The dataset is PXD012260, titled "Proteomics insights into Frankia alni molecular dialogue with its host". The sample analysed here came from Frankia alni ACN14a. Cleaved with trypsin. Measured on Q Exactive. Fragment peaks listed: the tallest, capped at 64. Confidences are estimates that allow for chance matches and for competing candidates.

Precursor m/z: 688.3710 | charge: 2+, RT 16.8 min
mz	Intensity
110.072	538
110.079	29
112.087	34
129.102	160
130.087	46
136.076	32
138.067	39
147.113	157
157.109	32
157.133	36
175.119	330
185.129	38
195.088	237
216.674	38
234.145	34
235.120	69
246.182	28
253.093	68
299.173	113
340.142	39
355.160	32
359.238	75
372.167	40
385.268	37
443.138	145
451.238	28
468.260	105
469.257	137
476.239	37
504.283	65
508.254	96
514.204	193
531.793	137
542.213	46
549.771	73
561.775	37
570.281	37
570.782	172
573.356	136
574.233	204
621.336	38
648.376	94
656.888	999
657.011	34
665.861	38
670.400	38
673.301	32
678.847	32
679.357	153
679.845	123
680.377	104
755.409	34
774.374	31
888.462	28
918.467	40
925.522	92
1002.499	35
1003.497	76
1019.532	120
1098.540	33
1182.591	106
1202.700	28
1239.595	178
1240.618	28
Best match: LAEHGLHGEATIK
Reliability: 0.99
Modifications: none
Precursor mass error: +1.4 ppm
Bonds covered: 6 of 12
Precursor neutral mass: 1374.727 Da
Residues the ladder does not order: L1-A2, H7-I12
Annotation:
| m/z | ion |
|---|---|
| 110.072 | imm H |
| 129.102 | y1-H2O |
| 130.087 | y1-NH3 |
| 147.113 | y1 |
| 157.133 | a2 |
| 185.129 | b2 |
| 451.238 | b4 |
| 508.254 | b5 |
| 531.793 | y10 2+ |
| 549.771 | b11-H2O 2+ |
| 621.336 | b6 |
| 679.357 | precursor-H2O 2+ |
| 755.409 | y7 |
| 925.522 | y9 |
| 1098.540 | b11-H2O |